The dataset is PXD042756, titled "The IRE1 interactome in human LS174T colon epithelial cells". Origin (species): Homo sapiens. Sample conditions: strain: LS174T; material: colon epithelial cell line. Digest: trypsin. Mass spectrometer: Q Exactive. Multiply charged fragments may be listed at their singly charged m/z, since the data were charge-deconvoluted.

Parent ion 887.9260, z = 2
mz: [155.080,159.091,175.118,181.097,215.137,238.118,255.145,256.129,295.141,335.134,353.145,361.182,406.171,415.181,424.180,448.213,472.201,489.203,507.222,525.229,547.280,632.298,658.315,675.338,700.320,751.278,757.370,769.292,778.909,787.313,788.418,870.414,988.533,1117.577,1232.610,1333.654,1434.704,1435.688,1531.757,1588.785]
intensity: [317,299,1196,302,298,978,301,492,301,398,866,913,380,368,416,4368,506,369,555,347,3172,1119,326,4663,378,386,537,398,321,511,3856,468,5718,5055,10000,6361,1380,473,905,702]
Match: ADGPTTDEVTLQVSGER - very strong
Molecular formula: C72H119N21O31 | Mass error: -0.4 ppm | Explained intensity: 88% | Bond coverage: 13 of 16 | Taxon: Homo sapiens | Precursor neutral mass: 1773.837 Da | Stretches of unproven order: A1-D2, V9-T10, G15-E16
What each peak is:
- y1, 175.12
- y3, 361.18
- y4, 448.21
- y5, 547.28
- y6, 675.34
- y7, 788.42
- y9, 988.53
- y10, 1117.58
- y11, 1232.61
- y12, 1333.65
- y13, 1434.70
- y14, 1531.76
- y15, 1588.79
- b8, 787.31
- y6-NH3, 658.32
- y14-H2O++, 757.37
- b5-H2O, 424.18
- b6-H2O, 525.23
- b8-H2O, 769.29
- internal-GP, 155.08
- internal-TL, 215.14
- internal-GPT-H2O, 238.12
- internal-GPT, 256.13
- internal-PTTD, 415.18